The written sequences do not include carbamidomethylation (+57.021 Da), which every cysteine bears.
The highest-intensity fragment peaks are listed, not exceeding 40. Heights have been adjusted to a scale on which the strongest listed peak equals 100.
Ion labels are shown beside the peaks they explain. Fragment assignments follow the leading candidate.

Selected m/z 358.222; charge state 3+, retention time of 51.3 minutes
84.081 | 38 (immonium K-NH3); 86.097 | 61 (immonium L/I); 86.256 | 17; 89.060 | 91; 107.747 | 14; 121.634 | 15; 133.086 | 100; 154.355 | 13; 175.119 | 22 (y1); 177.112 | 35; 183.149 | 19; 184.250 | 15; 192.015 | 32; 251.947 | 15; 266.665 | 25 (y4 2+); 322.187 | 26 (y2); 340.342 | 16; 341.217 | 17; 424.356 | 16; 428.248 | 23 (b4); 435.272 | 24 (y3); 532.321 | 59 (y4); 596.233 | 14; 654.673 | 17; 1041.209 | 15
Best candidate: KEGLLPLFR
Chance of being right: 99%
Alternative assignments: none close
Intensity explained: 38% | Bonds covered: 5 of 8 | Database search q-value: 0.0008 | Protein: Carrier domain-containing protein (ASPBRDRAFT_145702, A0A1L9UYG6) | Location: 857-865 | Order taken from the database: K1-L4

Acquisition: The sample material stems from Aspergillus brasiliensis CBS 101740. Recorded for this sample: strain: CBS 101740; material: conidia; treatment: untreated control; dose: 0 J/cm2. The protease used was trypsin. Analysis was carried out on Q Exactive HF.